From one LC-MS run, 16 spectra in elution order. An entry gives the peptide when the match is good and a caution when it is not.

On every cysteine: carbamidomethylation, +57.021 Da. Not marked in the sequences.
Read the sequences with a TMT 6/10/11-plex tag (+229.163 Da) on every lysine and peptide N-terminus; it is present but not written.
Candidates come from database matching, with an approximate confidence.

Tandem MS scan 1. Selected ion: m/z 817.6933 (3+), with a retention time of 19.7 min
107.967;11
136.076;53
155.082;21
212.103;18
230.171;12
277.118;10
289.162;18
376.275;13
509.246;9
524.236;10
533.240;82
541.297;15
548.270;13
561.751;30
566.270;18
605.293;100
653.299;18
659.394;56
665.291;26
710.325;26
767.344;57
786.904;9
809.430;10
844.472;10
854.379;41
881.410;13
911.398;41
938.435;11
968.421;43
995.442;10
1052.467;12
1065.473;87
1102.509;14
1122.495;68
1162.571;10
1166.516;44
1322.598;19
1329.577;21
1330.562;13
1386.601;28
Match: NM(ox)GGP(ox)YGGGNYGPGGSGGSGGYGGR
Match probability: 0.75
Interpreted peaks: 136.076 is imm Y, 155.082 is GP internal, 212.103 is GPG internal, 230.171 is cleaved tag, 277.118 is P(ox)Y internal, 289.162 is y3, 509.246 is y5, 524.236 is y13-H2O²⁺, 533.240 is y13²⁺, 541.297 is b4-CH4SO, 548.270 is b3, 561.751 is y14²⁺, 566.270 is y6, 605.293 is b4, 653.299 is y7, 710.325 is y8, 767.344 is y9, 854.379 is y10, 881.410 is b6, 911.398 is y11, 938.435 is b7, 968.421 is y12, 995.442 is b8, 1052.467 is b9, 1065.473 is y13, 1102.509 is b10-CH4SO, 1122.495 is y14, 1166.516 is b10, 1322.598 is b12-CH4SO, 1329.577 is b11, 1386.601 is b12

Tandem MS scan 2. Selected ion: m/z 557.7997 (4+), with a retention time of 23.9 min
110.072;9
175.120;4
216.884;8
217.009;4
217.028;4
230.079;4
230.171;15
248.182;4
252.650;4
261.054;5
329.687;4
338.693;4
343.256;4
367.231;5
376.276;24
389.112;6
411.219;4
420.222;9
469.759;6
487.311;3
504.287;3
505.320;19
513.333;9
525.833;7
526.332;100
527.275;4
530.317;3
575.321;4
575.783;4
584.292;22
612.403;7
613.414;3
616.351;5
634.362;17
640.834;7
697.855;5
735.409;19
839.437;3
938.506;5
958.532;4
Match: HHATYVN(deam)NLNVTEEK
Match probability: 0.75
Also possible: HHATYVNN(deam)LNVTEEK 0.20
Interpreted peaks, taking the likeliest candidate: 110.072 is imm H, 230.079 is N(deam)N internal, 230.171 is cleaved tag, 252.650 is b2²⁺, 329.687 is b4-H2O²⁺, 338.693 is b4²⁺, 367.231 is b1, 376.276 is y1, 411.219 is b5-H2O²⁺, 420.222 is b5²⁺, 469.759 is b6²⁺, 487.311 is y2-H2O, 504.287 is b2, 505.320 is y2, 527.275 is b7²⁺, 575.321 is b3, 575.783 is b8-NH3²⁺, 584.292 is b8²⁺, 616.351 is y3-H2O, 634.362 is y3, 640.834 is b9²⁺, 697.855 is b10²⁺, 735.409 is y4, 839.437 is b5, 938.506 is b6

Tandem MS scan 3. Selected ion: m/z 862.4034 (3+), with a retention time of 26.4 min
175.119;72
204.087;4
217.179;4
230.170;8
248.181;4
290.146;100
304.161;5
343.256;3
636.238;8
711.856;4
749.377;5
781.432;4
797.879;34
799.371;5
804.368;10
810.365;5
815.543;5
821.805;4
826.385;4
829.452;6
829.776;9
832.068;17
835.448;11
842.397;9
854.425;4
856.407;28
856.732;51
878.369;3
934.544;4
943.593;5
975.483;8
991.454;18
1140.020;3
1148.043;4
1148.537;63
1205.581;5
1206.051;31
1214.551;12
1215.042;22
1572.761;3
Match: no peptide assigned

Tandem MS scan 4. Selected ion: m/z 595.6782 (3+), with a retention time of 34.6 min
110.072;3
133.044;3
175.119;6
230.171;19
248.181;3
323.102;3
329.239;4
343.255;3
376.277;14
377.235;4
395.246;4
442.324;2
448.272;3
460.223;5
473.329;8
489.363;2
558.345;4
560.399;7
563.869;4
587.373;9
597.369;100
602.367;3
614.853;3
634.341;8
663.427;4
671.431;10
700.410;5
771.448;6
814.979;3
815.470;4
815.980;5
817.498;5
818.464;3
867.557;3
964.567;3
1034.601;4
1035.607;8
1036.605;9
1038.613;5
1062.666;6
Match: VLEEAN(deam)QAINPK
Match probability: 0.65
Also possible: VLEEANQ(deam)AINPK 0.25
Interpreted peaks, taking the likeliest candidate: 230.171 is cleaved tag, 329.239 is b1, 376.277 is y1, 442.324 is b2, 473.329 is y2, 587.373 is y3, 700.410 is b4, 771.448 is b5

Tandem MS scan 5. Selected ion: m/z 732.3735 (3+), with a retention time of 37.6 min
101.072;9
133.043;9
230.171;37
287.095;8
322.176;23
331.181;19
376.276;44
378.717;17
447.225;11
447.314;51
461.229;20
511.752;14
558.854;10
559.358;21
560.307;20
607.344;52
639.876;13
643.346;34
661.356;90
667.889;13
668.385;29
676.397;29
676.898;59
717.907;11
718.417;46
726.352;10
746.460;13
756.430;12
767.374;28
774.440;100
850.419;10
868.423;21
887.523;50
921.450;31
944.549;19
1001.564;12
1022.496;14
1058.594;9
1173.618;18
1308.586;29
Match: GCITIIGGGDT(-h2o)ATCCAK
Match probability: 0.45
Also possible: GCITIIGGGDTAT(-h2o)CCAK 0.35
Interpreted peaks, taking the likeliest candidate: 133.043 is imm C(cam), 230.171 is cleaved tag, 376.276 is y1, 447.225 is b2, 447.314 is y2, 461.229 is y6-H2O²⁺, 511.752 is y7²⁺, 560.307 is b3, 607.344 is y3, 643.346 is b4-H2O, 661.356 is b4, 756.430 is b5-H2O, 767.374 is y4, 774.440 is b5, 850.419 is y5-H2O, 868.423 is y5, 887.523 is b6, 921.450 is y6-H2O, 944.549 is b7, 1001.564 is b8, 1022.496 is y7, 1058.594 is b9, 1173.618 is b10, 1308.586 is y11

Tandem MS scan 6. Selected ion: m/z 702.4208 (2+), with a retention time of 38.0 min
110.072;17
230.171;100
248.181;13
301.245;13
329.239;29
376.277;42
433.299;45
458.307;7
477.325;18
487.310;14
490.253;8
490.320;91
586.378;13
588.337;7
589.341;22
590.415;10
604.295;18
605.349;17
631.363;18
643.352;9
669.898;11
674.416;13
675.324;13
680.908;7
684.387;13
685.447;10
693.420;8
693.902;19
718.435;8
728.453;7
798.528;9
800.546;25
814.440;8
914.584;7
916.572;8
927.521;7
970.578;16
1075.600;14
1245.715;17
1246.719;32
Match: VCN(deam)PIITK
Match probability: 0.98
Calculated mass: 1402.8260 Da
Interpreted peaks: 230.171 is cleaved tag, 301.245 is a1, 329.239 is b1, 376.277 is y1, 477.325 is y2, 590.415 is y3, 604.295 is b3, 693.420 is prec-H2O²⁺, 693.902 is prec-NH3²⁺, 800.546 is y5, 814.440 is b5, 927.521 is b6, 1075.600 is y7

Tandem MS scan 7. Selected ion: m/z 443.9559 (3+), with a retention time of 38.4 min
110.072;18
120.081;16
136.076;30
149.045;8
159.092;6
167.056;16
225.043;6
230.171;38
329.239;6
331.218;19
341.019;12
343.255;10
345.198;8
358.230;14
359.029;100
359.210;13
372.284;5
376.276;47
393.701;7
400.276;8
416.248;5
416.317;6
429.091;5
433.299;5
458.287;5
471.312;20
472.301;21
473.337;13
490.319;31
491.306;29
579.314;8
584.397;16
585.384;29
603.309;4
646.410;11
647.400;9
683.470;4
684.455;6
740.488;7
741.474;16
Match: QLIVGVN(deam)K
Match probability: 0.75
Also possible: Q(deam)LIVGVNK 0.10
Interpreted peaks, taking the likeliest candidate: 230.171 is cleaved tag, 358.230 is b1, 376.276 is y1, 471.312 is b2, 491.306 is y2, 584.397 is b3, 647.400 is y4, 683.470 is b4, 740.488 is b5

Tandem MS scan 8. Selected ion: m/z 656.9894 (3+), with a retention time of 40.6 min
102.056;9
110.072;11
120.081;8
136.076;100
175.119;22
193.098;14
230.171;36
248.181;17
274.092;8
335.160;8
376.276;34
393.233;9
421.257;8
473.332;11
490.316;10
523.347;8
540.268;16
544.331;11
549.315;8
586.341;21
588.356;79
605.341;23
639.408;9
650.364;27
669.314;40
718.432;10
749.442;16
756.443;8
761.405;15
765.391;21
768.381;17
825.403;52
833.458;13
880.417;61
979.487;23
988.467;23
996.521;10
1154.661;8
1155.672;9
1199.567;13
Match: YM(ox)EVGYVDDTQFVR with an M+2 precursor
Match probability: 0.99
Calculated mass: 1965.9345 Da
Interpreted peaks: 102.056 is imm E, 120.081 is imm F, 136.076 is imm Y, 175.119 is y1, 230.171 is cleaved tag, 393.233 is b1, 421.257 is y3, 540.268 is b2, 549.315 is y4, 650.364 is y5, 669.314 is b3, 761.405 is b5-CH4SO, 765.391 is y6, 768.381 is b4, 825.403 is b5, 880.417 is y7, 979.487 is y8, 988.467 is b6, 1199.567 is y10

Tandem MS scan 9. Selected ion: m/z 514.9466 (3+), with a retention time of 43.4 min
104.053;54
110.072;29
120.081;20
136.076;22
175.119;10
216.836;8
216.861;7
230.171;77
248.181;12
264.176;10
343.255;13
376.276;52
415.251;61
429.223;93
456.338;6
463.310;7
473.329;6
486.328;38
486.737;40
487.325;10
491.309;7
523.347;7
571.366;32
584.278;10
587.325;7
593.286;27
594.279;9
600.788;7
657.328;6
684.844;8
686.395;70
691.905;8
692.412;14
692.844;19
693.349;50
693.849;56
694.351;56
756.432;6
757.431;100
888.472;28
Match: LLDDAMAADK + a sodium ion in place of a proton (+21.982 Da) (site open)
Match probability: 0.90
Interpreted peaks: 104.053 is imm M, 230.171 is cleaved tag, 343.255 is b1, 376.276 is y1, 429.223 is y6²⁺, 456.338 is b2, 486.737 is y7²⁺, 571.366 is b3, 600.788 is y9²⁺, 686.395 is b4, 757.431 is b5, 888.472 is b6

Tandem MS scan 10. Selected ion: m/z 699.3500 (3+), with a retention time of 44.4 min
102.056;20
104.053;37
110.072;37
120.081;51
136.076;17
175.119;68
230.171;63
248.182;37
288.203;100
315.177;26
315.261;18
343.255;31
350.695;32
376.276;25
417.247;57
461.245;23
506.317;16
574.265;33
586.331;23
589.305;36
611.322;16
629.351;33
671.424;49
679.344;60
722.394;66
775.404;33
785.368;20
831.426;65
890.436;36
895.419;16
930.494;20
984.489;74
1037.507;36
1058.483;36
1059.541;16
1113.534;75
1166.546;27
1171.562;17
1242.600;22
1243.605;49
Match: N(deam)GVQAMVEFDSVQSAQR
Match probability: 0.95
Calculated mass: 2095.0207 Da
Interpreted peaks: 102.056 is imm E, 104.053 is imm M, 120.081 is imm F, 175.119 is y1, 230.171 is cleaved tag, 461.245 is y4, 589.305 is y5, 629.351 is b4, 775.404 is y7, 831.426 is b6, 890.436 is y8, 930.494 is b7, 1037.507 is y9, 1059.541 is b8, 1166.546 is y10

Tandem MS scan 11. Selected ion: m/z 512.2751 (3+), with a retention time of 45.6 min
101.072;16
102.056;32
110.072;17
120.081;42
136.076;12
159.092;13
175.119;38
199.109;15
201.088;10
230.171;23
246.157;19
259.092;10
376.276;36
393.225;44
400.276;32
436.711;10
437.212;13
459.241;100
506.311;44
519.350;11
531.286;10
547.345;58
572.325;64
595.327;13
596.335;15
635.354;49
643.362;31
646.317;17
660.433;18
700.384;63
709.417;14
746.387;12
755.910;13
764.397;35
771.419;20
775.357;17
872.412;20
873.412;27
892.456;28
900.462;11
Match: N(deam)NLAGAEELFAR
Match probability: 0.55
Also possible: NN(deam)LAGAEELFAR 0.45
Interpreted peaks, taking the likeliest candidate: 102.056 is imm E, 120.081 is imm F, 175.119 is y1, 201.088 is AE internal, 230.171 is cleaved tag, 246.157 is y2, 259.092 is EE internal, 393.225 is y3, 459.241 is b2, 506.311 is y4, 572.325 is b3, 635.354 is y5, 643.362 is b4, 700.384 is b5, 746.387 is y6-H2O, 764.397 is y6, 771.419 is b6, 892.456 is y8, 900.462 is b7

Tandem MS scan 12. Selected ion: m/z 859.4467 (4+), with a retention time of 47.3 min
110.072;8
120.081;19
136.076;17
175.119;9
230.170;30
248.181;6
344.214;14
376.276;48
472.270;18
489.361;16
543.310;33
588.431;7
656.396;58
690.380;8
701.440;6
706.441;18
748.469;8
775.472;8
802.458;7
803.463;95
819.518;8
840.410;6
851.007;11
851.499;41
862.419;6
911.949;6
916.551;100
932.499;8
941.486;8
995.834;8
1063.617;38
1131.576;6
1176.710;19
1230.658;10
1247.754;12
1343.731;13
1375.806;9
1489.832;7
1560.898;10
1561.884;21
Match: no confident match

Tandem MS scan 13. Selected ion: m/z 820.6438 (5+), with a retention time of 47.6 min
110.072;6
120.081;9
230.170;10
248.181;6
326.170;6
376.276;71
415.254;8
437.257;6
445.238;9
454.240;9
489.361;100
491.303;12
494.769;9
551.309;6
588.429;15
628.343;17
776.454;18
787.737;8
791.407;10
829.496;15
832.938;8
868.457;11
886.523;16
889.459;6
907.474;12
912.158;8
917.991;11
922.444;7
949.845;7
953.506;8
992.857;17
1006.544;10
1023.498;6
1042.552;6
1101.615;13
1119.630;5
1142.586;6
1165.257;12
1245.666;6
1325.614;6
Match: QTIGN(-nh3)SCGTIGLIHAVANNQDKLEFEDGSVLK
Match probability: 0.20
Also possible: Q(-nh3)TIGNSCGTIGLIHAVANNQDKLEFEDGSVLK 0.15
Interpreted peaks, taking the likeliest candidate: 110.072 is imm H, 120.081 is imm F, 230.170 is cleaved tag, 376.276 is y1, 415.254 is y6-H2O²⁺, 489.361 is y2, 588.429 is y3, 829.496 is y6-H2O, 832.938 is b14²⁺, 868.457 is b15²⁺, 912.158 is b22³⁺, 917.991 is b16²⁺, 949.845 is b23³⁺, 953.506 is b17²⁺, 992.857 is b24³⁺

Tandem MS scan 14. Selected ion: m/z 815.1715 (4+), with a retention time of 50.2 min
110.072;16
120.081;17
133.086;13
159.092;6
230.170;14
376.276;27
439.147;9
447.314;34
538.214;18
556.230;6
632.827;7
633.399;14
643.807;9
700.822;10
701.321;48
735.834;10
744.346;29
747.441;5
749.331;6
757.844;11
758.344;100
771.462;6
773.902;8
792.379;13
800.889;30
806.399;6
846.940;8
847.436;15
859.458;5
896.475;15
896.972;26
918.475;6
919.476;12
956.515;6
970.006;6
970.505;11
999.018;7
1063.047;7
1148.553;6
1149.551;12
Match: SGPFGQIFRPDN(deam)FVFGQSGAGNNWAK
Match probability: 0.55
Also possible: SGPFGQ(deam)IFRPDNFVFGQSGAGNNWAK 0.15
Interpreted peaks, taking the likeliest candidate: 120.081 is imm F, 159.092 is imm W, 230.170 is cleaved tag, 376.276 is y1, 447.314 is y2, 633.399 is y3, 747.441 is y4, 773.902 is b12²⁺, 847.436 is b13²⁺, 896.972 is b14²⁺, 970.505 is b15²⁺, 999.018 is b16²⁺, 1063.047 is b17²⁺

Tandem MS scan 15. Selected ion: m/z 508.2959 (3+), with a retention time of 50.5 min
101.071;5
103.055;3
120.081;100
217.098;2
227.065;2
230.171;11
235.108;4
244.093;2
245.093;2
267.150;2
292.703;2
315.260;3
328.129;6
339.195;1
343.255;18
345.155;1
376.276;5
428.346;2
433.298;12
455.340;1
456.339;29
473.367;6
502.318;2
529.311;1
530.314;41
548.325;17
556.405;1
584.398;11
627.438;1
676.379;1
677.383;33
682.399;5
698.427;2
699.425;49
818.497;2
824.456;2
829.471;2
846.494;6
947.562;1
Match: LLQDFFN(-nh3)GK
Match probability: 0.75
Interpreted peaks: 101.071 is imm Q, 120.081 is imm F, 217.098 is FN(-nh3)-CO internal, 230.171 is cleaved tag, 244.093 is QD internal, 245.093 is FN(-nh3) internal, 315.260 is a1, 339.195 is y4²⁺, 343.255 is b1, 376.276 is y1, 428.346 is a2, 433.298 is y2, 456.339 is b2, 530.314 is y3, 556.405 is a3, 584.398 is b3, 677.383 is y4, 682.399 is b4-NH3, 699.425 is b4, 818.497 is a5, 824.456 is y5, 829.471 is b5-NH3, 846.494 is b5

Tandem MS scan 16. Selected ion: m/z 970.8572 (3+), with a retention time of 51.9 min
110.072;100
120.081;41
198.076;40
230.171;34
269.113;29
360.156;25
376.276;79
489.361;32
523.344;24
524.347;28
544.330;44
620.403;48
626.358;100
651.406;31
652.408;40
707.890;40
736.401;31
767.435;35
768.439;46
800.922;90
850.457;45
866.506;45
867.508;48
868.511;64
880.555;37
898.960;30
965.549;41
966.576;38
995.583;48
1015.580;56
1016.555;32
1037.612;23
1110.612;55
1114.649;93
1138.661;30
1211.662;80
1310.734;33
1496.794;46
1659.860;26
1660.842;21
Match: SINPLGGFVHYGEVTN(deam)DFIMLK
Match probability: 0.99
Calculated mass: 2909.5403 Da
Interpreted peaks: 110.072 is imm H, 120.081 is imm F, 230.171 is cleaved tag, 376.276 is y1, 489.361 is y2, 544.330 is b3, 620.403 is y3, 626.358 is b10²⁺, 707.890 is b11²⁺, 736.401 is b12²⁺, 800.922 is b13²⁺, 850.457 is b14²⁺, 868.511 is b7, 880.555 is y5, 898.960 is y13²⁺, 995.583 is y6, 1015.580 is b8, 1110.612 is y7, 1114.649 is b9, 1211.662 is y8, 1310.734 is y9, 1496.794 is y11, 1659.860 is y12

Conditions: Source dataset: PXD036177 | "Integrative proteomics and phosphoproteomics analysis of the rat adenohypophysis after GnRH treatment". The sample comes from Rattus norvegicus. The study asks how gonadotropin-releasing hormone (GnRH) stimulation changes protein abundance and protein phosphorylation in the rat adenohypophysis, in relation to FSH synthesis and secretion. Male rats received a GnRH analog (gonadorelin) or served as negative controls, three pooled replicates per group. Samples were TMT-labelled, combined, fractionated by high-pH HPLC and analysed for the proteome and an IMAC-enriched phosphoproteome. Sample conditions: material: adenohypophysis; multiplexed conditions: negative control and GnRH (gonadorelin) treated. Cleaved with trypsin. Acquired on Q Exactive HF with HCD.